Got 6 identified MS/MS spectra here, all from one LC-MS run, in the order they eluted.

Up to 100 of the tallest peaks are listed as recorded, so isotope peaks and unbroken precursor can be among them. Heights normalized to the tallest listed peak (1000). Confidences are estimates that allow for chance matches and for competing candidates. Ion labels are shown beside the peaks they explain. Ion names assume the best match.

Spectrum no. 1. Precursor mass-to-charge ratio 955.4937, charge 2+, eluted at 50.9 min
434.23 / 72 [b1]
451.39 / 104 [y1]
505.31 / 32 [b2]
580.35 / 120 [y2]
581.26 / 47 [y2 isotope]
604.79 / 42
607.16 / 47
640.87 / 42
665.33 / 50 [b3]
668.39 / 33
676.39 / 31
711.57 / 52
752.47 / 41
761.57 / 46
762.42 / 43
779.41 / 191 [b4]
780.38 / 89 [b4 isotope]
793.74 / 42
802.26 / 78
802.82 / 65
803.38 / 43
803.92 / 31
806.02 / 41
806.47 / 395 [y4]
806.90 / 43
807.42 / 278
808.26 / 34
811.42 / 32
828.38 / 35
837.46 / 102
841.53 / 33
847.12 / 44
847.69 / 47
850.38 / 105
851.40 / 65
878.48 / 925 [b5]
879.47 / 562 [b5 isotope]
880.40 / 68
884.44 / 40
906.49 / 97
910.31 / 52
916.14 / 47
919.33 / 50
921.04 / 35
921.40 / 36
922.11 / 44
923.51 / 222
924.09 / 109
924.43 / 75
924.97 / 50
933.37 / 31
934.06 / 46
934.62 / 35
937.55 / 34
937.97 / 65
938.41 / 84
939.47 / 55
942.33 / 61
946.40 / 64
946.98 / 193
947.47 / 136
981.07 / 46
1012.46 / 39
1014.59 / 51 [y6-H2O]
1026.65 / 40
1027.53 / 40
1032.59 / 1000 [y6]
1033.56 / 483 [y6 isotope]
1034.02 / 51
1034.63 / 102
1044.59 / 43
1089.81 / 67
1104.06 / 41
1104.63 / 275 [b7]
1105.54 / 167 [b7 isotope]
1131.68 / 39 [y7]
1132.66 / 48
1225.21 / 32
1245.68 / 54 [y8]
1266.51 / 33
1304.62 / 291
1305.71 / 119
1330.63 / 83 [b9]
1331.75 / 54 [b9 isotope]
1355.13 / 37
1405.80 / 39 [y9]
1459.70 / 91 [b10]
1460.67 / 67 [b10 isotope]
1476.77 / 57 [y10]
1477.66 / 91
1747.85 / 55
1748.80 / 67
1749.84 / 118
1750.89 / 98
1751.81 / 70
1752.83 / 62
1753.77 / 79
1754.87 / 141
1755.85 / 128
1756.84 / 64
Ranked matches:
* [TMTpro]-EAC[Carbamidomethyl]NVPEPEEK[TMTpro], 0.99
Calculated monoisotopic mass: 1908.9748 Da; Matched intensity: 49%; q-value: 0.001; Order taken from the database: P6-E7, P8-E9

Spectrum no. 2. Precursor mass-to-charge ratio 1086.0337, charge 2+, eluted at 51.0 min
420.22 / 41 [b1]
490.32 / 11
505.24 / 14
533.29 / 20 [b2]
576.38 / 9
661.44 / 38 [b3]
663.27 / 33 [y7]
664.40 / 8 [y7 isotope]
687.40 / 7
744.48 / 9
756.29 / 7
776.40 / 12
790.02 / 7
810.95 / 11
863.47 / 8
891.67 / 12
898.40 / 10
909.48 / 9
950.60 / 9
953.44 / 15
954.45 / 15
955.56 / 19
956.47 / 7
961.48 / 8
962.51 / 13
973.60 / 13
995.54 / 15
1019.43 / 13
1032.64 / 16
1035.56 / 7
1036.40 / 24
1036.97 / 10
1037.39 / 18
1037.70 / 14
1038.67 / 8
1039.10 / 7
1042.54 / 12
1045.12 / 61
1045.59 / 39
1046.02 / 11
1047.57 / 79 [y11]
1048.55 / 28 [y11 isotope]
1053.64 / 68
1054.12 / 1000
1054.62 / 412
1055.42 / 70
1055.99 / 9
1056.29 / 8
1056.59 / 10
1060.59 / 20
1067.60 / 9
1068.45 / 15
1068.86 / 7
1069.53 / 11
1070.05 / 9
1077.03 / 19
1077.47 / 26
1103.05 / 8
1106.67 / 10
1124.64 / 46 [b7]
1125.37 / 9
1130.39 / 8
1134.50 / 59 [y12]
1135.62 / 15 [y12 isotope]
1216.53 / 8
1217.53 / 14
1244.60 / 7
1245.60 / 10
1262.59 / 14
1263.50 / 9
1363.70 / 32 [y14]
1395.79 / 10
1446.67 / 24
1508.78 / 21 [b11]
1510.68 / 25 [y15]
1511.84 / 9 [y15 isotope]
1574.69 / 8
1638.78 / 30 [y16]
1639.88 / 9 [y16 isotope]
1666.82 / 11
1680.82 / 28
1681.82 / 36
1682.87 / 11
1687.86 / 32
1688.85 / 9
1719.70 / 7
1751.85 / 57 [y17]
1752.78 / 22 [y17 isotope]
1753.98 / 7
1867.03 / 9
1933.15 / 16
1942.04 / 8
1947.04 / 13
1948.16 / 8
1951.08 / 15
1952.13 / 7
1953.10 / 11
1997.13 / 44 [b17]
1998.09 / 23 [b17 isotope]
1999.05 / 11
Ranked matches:
* [TMTpro]-DIQM[Oxidation]TQSPSSLSASAGDR, 0.99
Calculated monoisotopic mass: 2170.0497 Da; Matched intensity: 20%; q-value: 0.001; Order taken from the database: T5-Q6, P8-L11, S12-D17

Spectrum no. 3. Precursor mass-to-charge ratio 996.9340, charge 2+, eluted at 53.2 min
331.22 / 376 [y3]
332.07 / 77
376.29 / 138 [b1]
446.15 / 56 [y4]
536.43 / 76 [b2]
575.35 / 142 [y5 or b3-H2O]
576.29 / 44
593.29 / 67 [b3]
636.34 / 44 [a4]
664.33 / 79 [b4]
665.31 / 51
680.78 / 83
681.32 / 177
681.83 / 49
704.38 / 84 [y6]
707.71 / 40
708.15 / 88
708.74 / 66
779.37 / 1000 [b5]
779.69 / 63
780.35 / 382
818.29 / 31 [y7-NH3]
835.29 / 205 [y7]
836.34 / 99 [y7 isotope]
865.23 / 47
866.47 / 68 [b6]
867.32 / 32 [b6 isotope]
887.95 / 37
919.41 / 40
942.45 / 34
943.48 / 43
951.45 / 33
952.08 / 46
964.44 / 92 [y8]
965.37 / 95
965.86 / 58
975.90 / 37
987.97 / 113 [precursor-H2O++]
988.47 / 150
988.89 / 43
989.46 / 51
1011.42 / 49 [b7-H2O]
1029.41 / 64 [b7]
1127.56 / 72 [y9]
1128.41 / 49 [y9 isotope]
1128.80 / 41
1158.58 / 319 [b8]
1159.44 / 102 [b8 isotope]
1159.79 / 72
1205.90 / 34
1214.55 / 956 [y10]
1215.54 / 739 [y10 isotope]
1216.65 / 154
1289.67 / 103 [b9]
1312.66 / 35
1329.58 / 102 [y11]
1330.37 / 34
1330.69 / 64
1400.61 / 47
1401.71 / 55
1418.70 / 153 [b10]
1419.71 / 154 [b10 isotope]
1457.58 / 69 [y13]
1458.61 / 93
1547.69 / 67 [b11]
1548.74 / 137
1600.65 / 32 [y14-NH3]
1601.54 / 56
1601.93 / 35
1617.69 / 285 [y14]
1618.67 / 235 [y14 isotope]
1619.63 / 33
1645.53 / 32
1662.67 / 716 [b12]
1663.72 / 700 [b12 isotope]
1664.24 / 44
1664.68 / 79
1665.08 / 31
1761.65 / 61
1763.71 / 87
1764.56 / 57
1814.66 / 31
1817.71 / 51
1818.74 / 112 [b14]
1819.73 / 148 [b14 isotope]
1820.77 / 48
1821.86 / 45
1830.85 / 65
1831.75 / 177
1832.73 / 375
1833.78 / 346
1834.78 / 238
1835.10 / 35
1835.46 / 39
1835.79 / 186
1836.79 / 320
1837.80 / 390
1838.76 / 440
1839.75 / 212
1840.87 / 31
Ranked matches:
* [TMTpro]-AC[Carbamidomethyl]GADSYEMEEDGVR, 0.99
Calculated monoisotopic mass: 1991.8525 Da; Matched intensity: 56%; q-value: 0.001; From protein: Epidermal growth factor receptor (EGFR, P55245); Protein positions: 310-324; Order taken from the database: G13-V14

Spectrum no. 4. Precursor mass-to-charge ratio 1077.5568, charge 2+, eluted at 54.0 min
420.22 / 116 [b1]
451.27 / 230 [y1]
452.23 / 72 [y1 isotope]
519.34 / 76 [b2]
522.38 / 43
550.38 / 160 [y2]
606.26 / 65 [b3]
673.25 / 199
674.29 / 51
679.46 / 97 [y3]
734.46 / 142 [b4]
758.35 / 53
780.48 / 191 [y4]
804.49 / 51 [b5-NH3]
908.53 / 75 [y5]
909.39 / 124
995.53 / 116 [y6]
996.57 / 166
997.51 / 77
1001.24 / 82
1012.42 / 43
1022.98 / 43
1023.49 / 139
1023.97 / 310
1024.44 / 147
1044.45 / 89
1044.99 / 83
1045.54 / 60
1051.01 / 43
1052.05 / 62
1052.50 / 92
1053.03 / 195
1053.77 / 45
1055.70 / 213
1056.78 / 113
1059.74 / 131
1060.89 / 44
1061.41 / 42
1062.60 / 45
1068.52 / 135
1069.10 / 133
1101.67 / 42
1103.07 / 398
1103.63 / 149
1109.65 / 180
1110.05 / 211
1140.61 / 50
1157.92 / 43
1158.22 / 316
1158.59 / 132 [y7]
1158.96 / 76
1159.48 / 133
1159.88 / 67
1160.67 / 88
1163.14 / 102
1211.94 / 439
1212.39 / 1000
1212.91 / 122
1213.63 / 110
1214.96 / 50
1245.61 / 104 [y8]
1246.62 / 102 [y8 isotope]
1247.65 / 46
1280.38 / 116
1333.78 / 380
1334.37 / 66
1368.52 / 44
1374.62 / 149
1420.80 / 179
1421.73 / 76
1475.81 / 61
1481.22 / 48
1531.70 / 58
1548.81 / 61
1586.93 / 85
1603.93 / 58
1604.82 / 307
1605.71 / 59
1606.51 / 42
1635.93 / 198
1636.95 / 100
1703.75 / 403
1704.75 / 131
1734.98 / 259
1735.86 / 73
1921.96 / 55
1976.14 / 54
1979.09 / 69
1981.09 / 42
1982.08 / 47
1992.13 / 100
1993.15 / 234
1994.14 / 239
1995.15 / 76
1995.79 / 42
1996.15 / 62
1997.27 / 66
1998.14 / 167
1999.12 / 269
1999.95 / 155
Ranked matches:
* [TMTpro]-DVSQSSSYSQTEVK[TMTpro] as its M+1 isotope, 0.90
Calculated monoisotopic mass: 2152.1145 Da; Matched intensity: 13%; Order taken from the database: none

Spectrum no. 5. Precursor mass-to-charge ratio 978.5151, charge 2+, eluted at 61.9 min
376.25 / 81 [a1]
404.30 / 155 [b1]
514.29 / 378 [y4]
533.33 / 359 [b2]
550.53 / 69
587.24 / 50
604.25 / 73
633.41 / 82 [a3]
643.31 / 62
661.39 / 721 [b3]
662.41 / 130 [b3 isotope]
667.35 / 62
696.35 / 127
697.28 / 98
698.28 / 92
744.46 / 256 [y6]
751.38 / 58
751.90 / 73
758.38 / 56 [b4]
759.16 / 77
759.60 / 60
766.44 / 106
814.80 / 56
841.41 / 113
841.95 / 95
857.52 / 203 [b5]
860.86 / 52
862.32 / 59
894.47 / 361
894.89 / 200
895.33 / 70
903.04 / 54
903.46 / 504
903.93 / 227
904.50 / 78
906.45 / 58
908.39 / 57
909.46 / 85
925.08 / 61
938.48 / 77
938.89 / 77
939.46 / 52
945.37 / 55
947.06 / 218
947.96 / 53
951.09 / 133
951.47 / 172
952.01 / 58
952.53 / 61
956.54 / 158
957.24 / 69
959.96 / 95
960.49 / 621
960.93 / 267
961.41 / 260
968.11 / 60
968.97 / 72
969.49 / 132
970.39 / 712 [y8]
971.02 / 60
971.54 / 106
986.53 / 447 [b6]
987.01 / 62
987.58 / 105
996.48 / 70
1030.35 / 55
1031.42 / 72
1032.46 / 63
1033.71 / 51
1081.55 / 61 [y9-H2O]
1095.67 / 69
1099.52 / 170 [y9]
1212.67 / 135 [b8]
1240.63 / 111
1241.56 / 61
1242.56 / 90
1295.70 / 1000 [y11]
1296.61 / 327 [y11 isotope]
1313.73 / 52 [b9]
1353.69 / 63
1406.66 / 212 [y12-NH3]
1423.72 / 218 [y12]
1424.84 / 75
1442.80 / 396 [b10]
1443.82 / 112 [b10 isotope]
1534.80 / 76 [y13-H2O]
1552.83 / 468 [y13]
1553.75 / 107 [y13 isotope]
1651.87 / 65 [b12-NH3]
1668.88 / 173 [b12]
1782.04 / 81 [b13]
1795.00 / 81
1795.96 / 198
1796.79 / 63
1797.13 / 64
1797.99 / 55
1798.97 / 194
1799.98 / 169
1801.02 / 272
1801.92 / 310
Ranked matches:
* [TMTpro]-VEQPVEPETEPELR, 0.99
Calculated monoisotopic mass: 1955.0172 Da; Matched intensity: 46%; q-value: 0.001; Order taken from the database: P7-E8, P11-E12

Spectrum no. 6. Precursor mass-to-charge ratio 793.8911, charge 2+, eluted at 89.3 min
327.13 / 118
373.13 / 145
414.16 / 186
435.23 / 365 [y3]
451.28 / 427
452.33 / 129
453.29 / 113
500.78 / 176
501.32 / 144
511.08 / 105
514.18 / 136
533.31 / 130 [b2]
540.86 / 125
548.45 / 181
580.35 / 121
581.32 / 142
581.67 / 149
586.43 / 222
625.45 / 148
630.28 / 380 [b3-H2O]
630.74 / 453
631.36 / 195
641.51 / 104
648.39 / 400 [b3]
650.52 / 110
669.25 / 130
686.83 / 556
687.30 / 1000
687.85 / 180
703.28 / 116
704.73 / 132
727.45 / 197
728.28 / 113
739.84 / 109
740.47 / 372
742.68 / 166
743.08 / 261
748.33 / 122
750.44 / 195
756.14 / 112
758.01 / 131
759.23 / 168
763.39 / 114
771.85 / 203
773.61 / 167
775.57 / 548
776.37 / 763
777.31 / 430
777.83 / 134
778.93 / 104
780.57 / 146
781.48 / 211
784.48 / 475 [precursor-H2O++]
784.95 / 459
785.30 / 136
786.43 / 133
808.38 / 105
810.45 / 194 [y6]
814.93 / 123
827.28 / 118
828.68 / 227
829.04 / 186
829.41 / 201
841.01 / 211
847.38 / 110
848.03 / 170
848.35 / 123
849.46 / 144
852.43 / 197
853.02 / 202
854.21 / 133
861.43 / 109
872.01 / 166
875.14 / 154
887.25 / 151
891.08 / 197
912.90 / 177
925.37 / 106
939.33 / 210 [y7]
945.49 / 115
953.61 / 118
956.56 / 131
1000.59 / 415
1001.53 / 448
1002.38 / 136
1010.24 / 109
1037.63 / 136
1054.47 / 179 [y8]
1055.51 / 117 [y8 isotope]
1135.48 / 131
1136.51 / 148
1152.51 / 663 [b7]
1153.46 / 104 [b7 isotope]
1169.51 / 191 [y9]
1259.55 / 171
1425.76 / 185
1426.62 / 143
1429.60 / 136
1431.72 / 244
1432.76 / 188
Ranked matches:
* [TMTpro]-LDDEFLDMER, 0.90
Calculated monoisotopic mass: 1585.7619 Da; Matched intensity: 16%; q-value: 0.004; From protein: SH3 domain containing GRB2 like 3, endophilin A3 (SH3GL3, A0A5F7ZHJ2); Protein positions: 29-38; Order taken from the database: F5-D7, M8-R10

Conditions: The sample comes from Macaca mulatta. Conditions of this sample: run type: fraction series; material: seminal fluid; mixed conditions: pre-THC, moderate THC, heavy THC and post-discontinuation samples plus pooled reference. Protease for the digest: trypsin. For these measurements the instrument was Orbitrap Fusion. Expect fragment mass errors of up to 0.5 m/z.